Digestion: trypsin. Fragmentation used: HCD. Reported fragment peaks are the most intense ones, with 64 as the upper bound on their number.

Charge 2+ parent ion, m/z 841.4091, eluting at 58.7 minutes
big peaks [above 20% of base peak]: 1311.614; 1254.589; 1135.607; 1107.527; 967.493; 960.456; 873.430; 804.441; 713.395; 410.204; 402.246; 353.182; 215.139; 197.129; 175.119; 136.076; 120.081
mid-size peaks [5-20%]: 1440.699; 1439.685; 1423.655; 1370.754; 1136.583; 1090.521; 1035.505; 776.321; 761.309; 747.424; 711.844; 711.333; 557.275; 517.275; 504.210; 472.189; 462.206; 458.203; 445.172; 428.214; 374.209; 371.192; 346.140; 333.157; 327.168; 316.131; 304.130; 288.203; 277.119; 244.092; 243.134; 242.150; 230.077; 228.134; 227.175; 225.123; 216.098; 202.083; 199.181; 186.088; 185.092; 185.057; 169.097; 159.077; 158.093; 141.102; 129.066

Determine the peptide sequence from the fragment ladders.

The 2+ precursor ion, m/z 841.4091, has neutral mass 1680.804 Da.

y-ion ladder, read starting at the C-terminus, from H2O plus a proton (19.018):
y1 175.119: +156.101 = R
y2 288.203: +113.084 = L/I
y3 402.246: +114.043 = N
y4 517.275: +115.029 = D
y6 713.395: +196.120 = a gap that could be P + V
y7 873.430: +160.035 = C(+57.02)
y8 960.456: +87.026 = S
y9 1107.527: +147.071 = F
y10 1254.589: +147.062 = F
y11 1311.614: +57.025 = G
y12 1439.685: +128.071 = Q
MH+ exceeds the last y ion by 242.13, corresponding to a gap that could be E + L/I, or K + N

b ions, from the N-terminus, starting at a proton (1.007):
b2 243.134: +242.127 = a gap that could be E + L/I, or K + N
b3 371.192: +128.058 = Q
b4 428.214: +57.022 = G

What the steps support is {242.127}QGFFSC[Carbamidomethyl]{196.120}DNLR; they leave the rest open. Read L as L or I.

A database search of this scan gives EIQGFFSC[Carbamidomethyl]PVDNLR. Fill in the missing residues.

Gap 242.127 -> EI (242.127)
Gap 196.120 -> PV (196.121)
The peptide's calculated mass is 1680.793 Da.

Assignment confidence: 99%
Ion assignments: 120.081 (Imm-F); 158.093 (y1-NH3); 175.119 (y1); 186.088 (int QG); 197.129 (int PV); 202.083 (int DN-CO); 215.139 (a2); 225.123 (b2-H2O); 228.134 (int NL); 230.077 (int DN); 242.150 (int IQ); 243.134 (b2); 288.203 (y2); 333.157 (int QGF); 353.182 (b3-H2O); 371.192 (b3); 402.246 (y3); 410.204 (b4-H2O); 428.214 (b4); 472.189 (int C[Carbamidomethyl]PVD); 517.275 (y4); 557.275 (b5-H2O); 711.333 (y12-H2O++); 713.395 (y6); 873.430 (y7); 960.456 (y8); 1107.527 (y9); 1254.589 (y10); 1311.614 (y11); 1439.685 (y12); 1440.699 (y12 isotope)